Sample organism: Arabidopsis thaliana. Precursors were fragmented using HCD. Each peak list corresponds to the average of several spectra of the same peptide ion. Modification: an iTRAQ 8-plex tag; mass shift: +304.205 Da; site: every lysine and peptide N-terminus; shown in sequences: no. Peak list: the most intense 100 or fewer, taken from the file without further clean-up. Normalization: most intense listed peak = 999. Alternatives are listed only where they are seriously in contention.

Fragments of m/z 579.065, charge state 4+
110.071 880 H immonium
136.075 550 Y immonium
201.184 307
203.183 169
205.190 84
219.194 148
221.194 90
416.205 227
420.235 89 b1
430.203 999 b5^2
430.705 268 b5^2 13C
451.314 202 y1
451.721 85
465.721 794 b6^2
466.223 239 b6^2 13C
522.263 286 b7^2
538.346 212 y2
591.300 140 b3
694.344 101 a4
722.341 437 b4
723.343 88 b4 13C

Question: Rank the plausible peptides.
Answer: DNGMHALIIYDDLSK
Probability: 0.99

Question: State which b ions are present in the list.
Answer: b1, b3, b4, b5, b6 and b7.